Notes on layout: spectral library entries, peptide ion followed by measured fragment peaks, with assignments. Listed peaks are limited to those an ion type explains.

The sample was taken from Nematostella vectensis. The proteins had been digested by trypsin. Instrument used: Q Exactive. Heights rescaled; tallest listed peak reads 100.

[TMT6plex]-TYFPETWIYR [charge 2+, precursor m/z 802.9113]
112.086	10	immonium R-NH3
120.080	5	immonium F
136.074	30	immonium Y
157.106	4	y1-H2O+
158.090	17	y1-NH3+
159.090	97	immonium W
175.117	100	y1+
199.105	4	int. PE-CO
227.100	13	int. PE
230.167	92	tag ion
249.156	7	int. IY-CO
260.136	5	int. TW-CO
272.172	5	int. WI-CO
277.151	4	int. IY
288.130	14	int. TW
300.167	4	int. WI
303.219	32	a1+
310.135	13	int. PET-H2O
321.151	33	y2-NH3+
328.146	18	int. PET
331.213	66	b1+
338.178	18	y2+
401.213	4	int. TWI
434.233	6	y3-NH3+
466.280	20	a2+
476.264	9	b2-H2O+
494.275	62	b2+
514.223	11	int. PETW
613.346	28	a3+
620.310	4	y4-NH3+
627.305	7	int. PETWI
637.337	10	y4+
641.341	81	b3+
720.374	2	y5-H2O+
738.384	45	y5+
790.367	3	int. PETWIY
839.438	7	a5+
867.432	40	b5+
940.485	6	a6+
947.448	6	y7-NH3+
950.469	18	b6-H2O+
964.475	65	y7+
968.479	46	b6+
1111.542	30	y8+
1126.562	11	a7+
1136.547	8	b7-H2O+
1154.557	20	b7+
1267.640	9	b8+
1274.603	40	y9+
Probability correct: 99%

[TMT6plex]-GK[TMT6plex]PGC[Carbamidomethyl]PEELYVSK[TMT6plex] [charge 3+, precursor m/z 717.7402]
133.042	3	immonium C(cam)
136.075	18	immonium Y
199.107	5	int. PE-CO
215.138	2	int. EL-CO
227.102	9	int. PE
230.169	77	tag ion
235.143	6	int. YV-CO
243.133	2	int. EL
249.159	3	int. LY-CO
259.195	2	a1+
263.138	2	int. YV
277.153	3	int. LY
287.190	6	b1+
315.110	5	int. PGC[Carbamidomethyl]
356.143	12	int. PEE
376.274	31	y1+
445.295	2	y2-H2O+
463.306	84	y2+
469.227	5	int. PEEL
541.205	1	int. PGC[Carbamidomethyl]PE
562.374	57	y3+
616.452	23	a2+
632.289	3	int. PEELY
644.446	33	b2+
670.246	2	int. PGC[Carbamidomethyl]PEE
725.435	49	y4+
741.499	1	b3+
770.525	2	a4+
798.520	11	b4+
838.519	19	y5+
930.555	47	a5+
949.551	2	y6-H2O+
958.550	51	b5+
967.561	10	y6+
1027.607	2	a6+
1055.604	3	b6+
1096.603	3	y7+
1156.650	21	a7+
1184.645	46	b7+
1193.657	12	y8+
1285.692	29	a8+
1313.686	100	b8+
1398.774	11	a9+
1426.770	51	b9+
1507.758	7	y11+
1561.835	7	a10+
1589.832	21	b10+
1688.900	7	b11+
Probability correct: 99%